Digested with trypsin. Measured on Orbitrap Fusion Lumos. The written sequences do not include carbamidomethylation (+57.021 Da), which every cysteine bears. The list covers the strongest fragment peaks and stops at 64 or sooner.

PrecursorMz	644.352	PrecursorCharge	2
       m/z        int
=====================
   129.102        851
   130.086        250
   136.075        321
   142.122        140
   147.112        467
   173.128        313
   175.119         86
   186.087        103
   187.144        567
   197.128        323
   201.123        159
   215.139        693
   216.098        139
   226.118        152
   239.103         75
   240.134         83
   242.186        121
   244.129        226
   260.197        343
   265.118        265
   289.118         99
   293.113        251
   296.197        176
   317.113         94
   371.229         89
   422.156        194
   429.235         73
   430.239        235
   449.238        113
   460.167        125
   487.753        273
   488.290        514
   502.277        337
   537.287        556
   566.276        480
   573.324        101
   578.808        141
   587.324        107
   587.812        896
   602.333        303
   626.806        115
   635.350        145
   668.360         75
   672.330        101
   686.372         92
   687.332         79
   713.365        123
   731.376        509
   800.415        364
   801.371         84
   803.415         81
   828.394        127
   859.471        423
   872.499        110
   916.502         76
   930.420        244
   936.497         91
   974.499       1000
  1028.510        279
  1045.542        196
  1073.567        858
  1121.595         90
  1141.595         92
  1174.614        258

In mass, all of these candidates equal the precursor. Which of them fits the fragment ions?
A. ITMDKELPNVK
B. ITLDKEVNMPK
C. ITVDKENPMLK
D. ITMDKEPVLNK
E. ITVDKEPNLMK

It is C, ITVDKENPMLK.

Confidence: 0.99
Peak assignments: 974.499 (y8), 587.812 (y10++), 1073.567 (y9), 129.102 (y1-H2O), 215.139 (b2), 187.144 (a2), 537.287 (y9++), 488.290 (y4), 731.376 (y6), 147.112 (y1), 859.471 (y7), 800.415 (b7), 260.197 (y2), 197.128 (b2-H2O), 173.128 (int TV-CO), 602.333 (y5), 1028.510 (b9), 487.753 (y8++), 1174.614 (y10), 130.086 (y1-NH3), 430.239 (y7++), 244.129 (int DK), 296.197 (b3-H2O), 201.123 (int TV), 635.350 (parent-H2O++), 578.808 (y10-H2O++), 713.365 (y6-H2O), 242.186 (y2-H2O), 449.238 (b8++), 1141.595 (b10), 686.372 (b6), 668.360 (b6-H2O), 429.235 (b4)